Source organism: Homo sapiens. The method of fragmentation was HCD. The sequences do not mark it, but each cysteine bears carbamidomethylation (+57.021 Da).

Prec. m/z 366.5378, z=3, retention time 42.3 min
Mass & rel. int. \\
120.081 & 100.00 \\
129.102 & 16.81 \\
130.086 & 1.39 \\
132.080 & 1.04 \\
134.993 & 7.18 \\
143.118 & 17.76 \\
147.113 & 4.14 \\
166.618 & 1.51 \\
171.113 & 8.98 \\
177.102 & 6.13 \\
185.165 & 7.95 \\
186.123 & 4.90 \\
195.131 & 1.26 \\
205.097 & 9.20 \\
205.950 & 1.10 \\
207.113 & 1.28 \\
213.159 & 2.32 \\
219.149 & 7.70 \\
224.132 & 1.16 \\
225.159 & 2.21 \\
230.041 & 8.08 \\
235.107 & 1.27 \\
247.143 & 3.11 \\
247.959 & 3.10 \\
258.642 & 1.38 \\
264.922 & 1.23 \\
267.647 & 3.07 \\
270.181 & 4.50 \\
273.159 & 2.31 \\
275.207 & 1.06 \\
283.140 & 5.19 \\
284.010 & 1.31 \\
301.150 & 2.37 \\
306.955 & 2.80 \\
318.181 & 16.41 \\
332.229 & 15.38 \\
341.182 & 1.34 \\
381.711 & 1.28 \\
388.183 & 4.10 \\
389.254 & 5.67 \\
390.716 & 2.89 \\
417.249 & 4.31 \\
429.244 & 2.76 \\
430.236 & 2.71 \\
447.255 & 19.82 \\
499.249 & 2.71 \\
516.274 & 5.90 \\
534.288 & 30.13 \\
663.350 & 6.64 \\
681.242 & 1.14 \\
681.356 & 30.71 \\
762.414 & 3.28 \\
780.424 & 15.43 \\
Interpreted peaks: 120.08 (imm F), 129.10 (y1-H2O), 130.09 (y1-NH3), 143.12 (internal GI-CO), 147.11 (y1), 166.62 (y3++), 171.11 (internal GI), 177.10 (a2), 185.17 (internal IV-CO), 186.12 (internal GK), 205.10 (b2), 207.11 (internal FS-CO), 213.16 (internal IV), 219.15 (internal VF-CO), 224.13 (y4++), 235.11 (internal FS), 247.14 (internal VF), 258.64 (y5-H2O++), 267.65 (y5++), 270.18 (internal GIV), 275.21 (y2), 301.15 (internal N[Deamidated]GK), 318.18 (b3), 332.23 (y3), 341.18 (y6++), 381.71 (y7-H2O++), 388.18 (internal SN[Deamidated]GK), 389.25 (a4), 390.72 (y7++), 417.25 (b4), 429.24 (y4-H2O), 447.26 (y4), 516.27 (y5-H2O), 534.29 (y5), 663.35 (y6-H2O), 681.36 (y6), 762.41 (y7-H2O), 780.42 (y7)
Candidate sequences:
  FGIVFSN[Deamidated]GKK [high, 99%]
Theoretical neutral mass: 1096.5917 Da
Intensity explained: 90%
Organism: Homo sapiens
Order not shown by the fragments: F1-G2